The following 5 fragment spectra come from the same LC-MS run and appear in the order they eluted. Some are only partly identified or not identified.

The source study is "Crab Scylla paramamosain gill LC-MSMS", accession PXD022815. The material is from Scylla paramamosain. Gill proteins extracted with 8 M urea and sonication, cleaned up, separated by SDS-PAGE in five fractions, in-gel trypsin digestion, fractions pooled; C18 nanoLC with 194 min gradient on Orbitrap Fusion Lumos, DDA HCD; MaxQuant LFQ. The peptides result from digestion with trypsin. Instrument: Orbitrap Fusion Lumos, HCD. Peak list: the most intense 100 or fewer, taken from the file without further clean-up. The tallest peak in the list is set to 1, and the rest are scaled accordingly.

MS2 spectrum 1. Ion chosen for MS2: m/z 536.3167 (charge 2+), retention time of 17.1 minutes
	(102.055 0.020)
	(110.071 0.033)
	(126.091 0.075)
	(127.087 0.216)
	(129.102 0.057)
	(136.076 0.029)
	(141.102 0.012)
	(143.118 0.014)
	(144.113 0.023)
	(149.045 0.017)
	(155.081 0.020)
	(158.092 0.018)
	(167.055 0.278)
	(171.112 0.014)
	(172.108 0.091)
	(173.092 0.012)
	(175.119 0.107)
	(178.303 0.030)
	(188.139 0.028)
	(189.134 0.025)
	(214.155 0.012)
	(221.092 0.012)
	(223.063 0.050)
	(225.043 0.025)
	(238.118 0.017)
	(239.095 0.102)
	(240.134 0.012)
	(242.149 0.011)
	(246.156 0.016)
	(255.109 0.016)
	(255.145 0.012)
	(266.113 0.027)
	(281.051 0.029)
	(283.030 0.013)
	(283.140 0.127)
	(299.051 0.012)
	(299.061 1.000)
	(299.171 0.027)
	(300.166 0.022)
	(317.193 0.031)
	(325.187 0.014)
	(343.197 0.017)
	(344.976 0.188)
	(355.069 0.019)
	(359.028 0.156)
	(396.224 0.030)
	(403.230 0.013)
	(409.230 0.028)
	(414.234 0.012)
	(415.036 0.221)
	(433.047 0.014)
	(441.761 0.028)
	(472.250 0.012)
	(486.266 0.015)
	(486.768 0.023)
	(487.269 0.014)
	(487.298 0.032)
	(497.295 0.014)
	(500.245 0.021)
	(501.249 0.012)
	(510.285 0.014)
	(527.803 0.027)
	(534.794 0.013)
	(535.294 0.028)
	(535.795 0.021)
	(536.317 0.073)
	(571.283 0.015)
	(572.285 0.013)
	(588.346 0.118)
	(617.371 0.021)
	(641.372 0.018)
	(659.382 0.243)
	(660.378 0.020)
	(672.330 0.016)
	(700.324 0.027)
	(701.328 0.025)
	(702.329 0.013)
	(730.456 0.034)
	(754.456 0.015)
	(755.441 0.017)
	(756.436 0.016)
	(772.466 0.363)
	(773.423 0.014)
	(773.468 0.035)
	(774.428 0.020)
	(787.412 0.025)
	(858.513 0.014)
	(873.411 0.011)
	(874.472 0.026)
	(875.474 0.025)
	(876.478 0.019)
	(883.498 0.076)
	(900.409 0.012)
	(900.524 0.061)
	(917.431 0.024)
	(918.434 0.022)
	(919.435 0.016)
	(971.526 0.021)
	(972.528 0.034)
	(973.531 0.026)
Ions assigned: y1 +R = 175.119, y2 +A = 246.156, y3 +A = 317.193, y6 +GLT = 588.346, b7 = 755.441, y1-NH3 = 158.092, y3-NH3 = 300.166, parent-NH3^2 = 527.803, parent^2 = 536.317, Imm-E = 102.055
Best match: RVEVGLTAAR, unlikely, 35% / LERVGVTAAR, unlikely, 15%
Another sequence also explains some of the peaks.

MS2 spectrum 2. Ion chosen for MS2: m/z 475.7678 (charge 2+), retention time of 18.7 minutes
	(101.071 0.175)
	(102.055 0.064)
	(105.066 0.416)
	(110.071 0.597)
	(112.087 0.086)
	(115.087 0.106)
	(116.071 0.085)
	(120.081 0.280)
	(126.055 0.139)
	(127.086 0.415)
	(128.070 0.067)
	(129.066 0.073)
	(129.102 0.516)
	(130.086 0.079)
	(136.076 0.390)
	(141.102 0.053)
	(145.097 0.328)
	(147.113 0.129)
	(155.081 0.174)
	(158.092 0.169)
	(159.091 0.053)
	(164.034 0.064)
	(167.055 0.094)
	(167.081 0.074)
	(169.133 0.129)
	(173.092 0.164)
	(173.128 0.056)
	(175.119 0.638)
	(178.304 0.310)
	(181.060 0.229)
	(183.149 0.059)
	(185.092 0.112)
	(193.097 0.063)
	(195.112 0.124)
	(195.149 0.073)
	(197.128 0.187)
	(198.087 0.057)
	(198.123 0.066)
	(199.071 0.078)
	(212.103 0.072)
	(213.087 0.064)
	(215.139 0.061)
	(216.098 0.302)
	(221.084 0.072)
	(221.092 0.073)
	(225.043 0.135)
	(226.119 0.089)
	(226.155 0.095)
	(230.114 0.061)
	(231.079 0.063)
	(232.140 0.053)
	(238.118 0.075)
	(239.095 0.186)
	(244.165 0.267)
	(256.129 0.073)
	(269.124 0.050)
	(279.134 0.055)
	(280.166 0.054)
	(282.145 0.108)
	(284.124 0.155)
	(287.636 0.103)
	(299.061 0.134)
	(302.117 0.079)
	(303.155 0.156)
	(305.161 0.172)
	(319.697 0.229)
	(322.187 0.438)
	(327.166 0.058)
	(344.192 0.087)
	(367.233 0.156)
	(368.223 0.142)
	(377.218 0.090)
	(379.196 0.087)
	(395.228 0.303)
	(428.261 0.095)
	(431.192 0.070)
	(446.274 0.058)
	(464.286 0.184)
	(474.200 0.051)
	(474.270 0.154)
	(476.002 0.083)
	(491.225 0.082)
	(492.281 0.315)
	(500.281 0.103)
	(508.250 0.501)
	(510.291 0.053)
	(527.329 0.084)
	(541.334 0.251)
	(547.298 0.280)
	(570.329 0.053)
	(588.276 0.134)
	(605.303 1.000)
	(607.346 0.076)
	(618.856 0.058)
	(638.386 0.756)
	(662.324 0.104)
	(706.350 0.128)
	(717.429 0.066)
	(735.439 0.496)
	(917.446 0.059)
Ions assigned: y1 +K = 147.113, y2 +P = 244.165, y5 +PSL = 541.334, y6 +P = 638.386, y6^2 = 319.697, y7 +P = 735.439, y7^2 = 368.223, b2 +SQ = 216.098, y1-H2O = 129.102, y1-NH3 = 130.086, y2-H2O = 226.155, y7-H2O = 717.429, b2-H2O = 198.087, b2-NH3 = 199.071, Imm-Q = 101.071
Best match: SQPPPSLPK, probable, 85%
Modified residues: none | Theoretical neutral mass: 949.5233 Da

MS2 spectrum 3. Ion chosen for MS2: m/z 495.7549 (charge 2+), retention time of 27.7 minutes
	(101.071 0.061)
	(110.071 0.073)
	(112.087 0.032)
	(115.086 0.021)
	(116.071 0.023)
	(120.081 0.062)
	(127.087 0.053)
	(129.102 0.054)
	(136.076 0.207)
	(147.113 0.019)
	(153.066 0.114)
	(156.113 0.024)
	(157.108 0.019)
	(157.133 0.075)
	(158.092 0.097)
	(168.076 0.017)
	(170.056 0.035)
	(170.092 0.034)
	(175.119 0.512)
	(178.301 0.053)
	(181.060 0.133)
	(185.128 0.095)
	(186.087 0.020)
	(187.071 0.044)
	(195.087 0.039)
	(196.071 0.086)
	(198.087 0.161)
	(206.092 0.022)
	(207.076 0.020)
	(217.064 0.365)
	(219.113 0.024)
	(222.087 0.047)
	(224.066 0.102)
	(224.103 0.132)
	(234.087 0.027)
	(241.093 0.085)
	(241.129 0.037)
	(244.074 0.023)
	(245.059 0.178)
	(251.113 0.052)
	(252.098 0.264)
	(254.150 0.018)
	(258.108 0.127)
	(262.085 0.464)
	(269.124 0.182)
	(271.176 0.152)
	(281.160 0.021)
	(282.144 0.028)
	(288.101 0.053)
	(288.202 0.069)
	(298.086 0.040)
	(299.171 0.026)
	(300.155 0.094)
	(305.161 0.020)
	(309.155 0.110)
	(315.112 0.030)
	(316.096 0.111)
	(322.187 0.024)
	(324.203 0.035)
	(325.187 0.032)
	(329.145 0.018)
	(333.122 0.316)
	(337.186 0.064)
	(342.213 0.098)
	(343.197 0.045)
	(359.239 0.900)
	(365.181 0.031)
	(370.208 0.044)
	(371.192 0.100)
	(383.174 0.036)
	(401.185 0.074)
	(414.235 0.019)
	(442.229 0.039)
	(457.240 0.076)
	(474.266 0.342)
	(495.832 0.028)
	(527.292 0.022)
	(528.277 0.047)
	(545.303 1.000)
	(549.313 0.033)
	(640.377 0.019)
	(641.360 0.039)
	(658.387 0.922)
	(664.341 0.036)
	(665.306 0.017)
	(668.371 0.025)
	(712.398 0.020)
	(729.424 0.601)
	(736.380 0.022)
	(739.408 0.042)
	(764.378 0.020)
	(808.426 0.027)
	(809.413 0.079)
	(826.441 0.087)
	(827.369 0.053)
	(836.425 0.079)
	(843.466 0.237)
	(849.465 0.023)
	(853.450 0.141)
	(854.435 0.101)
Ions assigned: y1 +R = 175.119, y2 +L = 288.202, y3 +A = 359.239, y4 +D = 474.266, y5 +A = 545.303, y6 +L = 658.387, y7 +A = 729.424, y8 +N = 843.466, b2 +M[+15.9949]N = 262.085, b3 +A = 333.122, y1-H2O = 157.108, y1-NH3 = 158.092, y2-NH3 = 271.176, y3-NH3 = 342.213, y4-NH3 = 457.240, y5-H2O = 527.292, y5-NH3 = 528.277, y6-H2O = 640.377, y6-NH3 = 641.360, y7-NH3 = 712.398, y8-NH3 = 826.441, b2-CH4SO = 198.087, b2-H2O = 244.074, b2-NH3 = 245.059, b3-CH4SO = 269.124, b3-H2O = 315.112, b3-NH3 = 316.096, AL-CO internal = 157.133, AL internal = 185.128, NA internal = 186.087, AD internal = 187.071, ADA internal = 258.108, NAL internal = 299.171, LAD internal = 300.155, NALA internal = 370.208, ALAD internal = 371.192, Imm-R-NH3 = 112.087
Best match: M[+15.9949]NALADALR, confident, 99%
Modified residues: oxidation on M1 | Theoretical neutral mass: 989.4964 Da

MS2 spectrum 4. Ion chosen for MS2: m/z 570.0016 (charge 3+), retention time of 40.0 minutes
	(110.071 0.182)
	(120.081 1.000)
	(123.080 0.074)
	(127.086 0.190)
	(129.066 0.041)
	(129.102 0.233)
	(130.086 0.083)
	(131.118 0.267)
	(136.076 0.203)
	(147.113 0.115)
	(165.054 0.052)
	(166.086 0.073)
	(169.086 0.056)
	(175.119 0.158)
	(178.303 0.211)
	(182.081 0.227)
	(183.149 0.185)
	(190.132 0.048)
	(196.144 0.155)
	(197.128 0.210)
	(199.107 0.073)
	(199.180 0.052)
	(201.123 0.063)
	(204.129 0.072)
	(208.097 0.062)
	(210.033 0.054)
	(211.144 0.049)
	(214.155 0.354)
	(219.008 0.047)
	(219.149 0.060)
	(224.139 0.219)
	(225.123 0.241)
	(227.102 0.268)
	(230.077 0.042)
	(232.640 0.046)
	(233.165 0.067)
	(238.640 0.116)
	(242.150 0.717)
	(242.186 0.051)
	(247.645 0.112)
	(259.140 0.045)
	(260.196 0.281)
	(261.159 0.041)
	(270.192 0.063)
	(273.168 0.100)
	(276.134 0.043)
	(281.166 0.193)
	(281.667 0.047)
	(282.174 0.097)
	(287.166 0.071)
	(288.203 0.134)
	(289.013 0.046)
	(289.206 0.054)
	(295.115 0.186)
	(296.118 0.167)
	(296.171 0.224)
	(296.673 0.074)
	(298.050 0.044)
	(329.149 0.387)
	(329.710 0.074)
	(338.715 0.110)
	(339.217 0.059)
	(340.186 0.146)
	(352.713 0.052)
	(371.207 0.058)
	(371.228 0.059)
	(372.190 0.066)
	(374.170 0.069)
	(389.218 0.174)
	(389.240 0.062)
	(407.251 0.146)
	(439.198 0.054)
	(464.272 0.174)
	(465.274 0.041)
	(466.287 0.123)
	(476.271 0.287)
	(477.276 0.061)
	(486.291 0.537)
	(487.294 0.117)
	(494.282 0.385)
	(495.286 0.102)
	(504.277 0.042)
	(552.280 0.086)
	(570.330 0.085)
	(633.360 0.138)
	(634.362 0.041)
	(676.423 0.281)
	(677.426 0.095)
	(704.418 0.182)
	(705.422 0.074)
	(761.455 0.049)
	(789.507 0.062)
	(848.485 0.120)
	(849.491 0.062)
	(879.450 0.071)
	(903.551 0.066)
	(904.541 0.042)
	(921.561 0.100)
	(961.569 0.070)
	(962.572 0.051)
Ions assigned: none made
Best match: no reliable match

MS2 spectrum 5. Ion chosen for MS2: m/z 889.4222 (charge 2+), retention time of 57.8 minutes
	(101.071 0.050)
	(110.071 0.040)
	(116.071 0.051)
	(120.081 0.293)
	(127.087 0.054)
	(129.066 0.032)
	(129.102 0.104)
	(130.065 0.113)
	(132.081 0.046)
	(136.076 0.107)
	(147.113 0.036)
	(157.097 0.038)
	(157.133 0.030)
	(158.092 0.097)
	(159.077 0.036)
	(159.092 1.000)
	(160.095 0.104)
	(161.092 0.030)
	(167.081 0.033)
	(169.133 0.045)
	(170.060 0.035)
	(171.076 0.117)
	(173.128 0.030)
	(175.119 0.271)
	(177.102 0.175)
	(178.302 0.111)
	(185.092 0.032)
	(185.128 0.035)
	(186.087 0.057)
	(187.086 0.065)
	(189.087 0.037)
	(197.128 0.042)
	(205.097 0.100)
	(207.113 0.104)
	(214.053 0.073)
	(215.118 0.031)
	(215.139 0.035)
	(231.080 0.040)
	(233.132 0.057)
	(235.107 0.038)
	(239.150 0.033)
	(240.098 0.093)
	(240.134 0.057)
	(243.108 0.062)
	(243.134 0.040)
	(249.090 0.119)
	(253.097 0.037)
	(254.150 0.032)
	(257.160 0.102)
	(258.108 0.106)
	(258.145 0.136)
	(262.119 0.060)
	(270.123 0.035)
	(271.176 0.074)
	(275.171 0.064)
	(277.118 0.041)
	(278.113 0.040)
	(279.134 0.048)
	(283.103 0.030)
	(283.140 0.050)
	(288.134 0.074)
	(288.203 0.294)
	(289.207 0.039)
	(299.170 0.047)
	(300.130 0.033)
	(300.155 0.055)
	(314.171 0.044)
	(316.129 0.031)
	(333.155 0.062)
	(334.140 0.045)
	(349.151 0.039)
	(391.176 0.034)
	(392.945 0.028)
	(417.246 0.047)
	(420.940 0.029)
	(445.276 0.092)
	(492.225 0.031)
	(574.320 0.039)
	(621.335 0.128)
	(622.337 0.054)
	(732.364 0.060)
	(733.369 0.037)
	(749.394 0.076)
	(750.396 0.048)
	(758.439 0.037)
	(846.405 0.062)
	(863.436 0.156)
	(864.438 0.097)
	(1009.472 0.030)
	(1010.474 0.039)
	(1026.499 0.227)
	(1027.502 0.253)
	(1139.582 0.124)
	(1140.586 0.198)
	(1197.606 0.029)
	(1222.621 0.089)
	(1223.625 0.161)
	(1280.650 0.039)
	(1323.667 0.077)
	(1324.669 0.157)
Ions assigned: y1 +R = 175.119, y2 +I = 288.203, y3 +E = 417.246, y5 +GF = 621.335, y6 +Q = 749.394, y7 +N = 863.436, y8 +Y = 1026.499, y9 +I = 1139.582, b2 +GF = 205.097, b3 +W = 391.176, b4 +T = 492.225, y1-NH3 = 158.092, y2-NH3 = 271.176, y6-NH3 = 732.364, y7-NH3 = 846.405, y8-NH3 = 1009.472, y10-CH4SO = 1222.621, y11-CH4SO = 1323.667, b2-H2O = 187.086, a2 = 177.102, QG internal = 186.087, EI-CO internal = 215.139, TM[+15.9949]-H2O internal = 231.080, NQ internal = 243.108, EI internal = 243.134, TM[+15.9949] internal = 249.090, WT-H2O internal = 270.123, FE internal = 277.118, YN internal = 278.113, WT internal = 288.134, NQG internal = 300.130, GFE-H2O internal = 316.129, QGF internal = 333.155, GFE internal = 334.140, Imm-Q = 101.071, Imm-F = 120.081, Imm-Y = 136.076, Imm-W = 159.092, Imm-W isotope = 160.095, y2 isotope = 289.207, y5 isotope = 622.337, y6-NH3 isotope = 733.369, y6 isotope = 750.396, y7 isotope = 864.438, y8 isotope = 1027.502
Best match: GFWTM[+15.9949]IYNQGFEIR, confident, 99%
Modified residues: oxidation on M5 | Theoretical neutral mass: 1776.8294 Da